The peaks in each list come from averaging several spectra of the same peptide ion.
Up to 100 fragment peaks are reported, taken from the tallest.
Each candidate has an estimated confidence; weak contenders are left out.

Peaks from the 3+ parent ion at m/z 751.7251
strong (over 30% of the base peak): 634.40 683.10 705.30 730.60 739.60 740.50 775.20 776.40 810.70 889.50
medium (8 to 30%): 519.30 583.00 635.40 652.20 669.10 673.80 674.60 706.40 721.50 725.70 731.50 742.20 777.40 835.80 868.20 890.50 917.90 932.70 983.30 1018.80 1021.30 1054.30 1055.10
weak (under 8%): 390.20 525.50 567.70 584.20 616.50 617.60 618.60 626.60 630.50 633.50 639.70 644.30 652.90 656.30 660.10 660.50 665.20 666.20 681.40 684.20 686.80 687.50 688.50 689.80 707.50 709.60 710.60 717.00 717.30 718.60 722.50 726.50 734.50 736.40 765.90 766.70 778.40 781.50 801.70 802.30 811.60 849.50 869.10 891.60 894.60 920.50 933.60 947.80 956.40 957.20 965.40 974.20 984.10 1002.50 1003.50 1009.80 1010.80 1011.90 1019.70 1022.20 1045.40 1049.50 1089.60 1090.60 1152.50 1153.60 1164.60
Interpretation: VLEELHKAEDSLLAADETAAK, 0.99
Monoisotopic mass: 2252.1536 Da
Bond coverage: 17 of 20
Order not fixed by the main ion series: V1-L2, E3-L5
Peak labels: y4 390.20 | y5 519.30 | b10++ 583.00 | y6 634.40 | y6 13C 635.40 | b12++ 683.10 | y7 705.30 | y7 13C 706.40 | b6 721.50 | b6 13C 722.50 | b13-H2O++ 730.60 | b13++ 739.60 | b14++ 775.20 | y8 776.40 | y8 13C 777.40 | b15++ 810.70 | y16++ 835.80 | b7 849.50 | b16++ 868.20 | y9 889.50 | y9 13C 890.50 | b8 920.50 | b17++ 932.70 | b18++ 983.30 | y10 1002.50 | y10 13C 1003.50 | b19++ 1018.80 | y19++ 1021.30 | b9 1049.50 | b20++ 1054.30 | y11 1089.60 | y11 13C 1090.60 | b10 1164.60

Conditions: The sample comes from Rattus norvegicus. Fragmentation method: CID. MS2 resolution: low (0.5 m/z tolerance).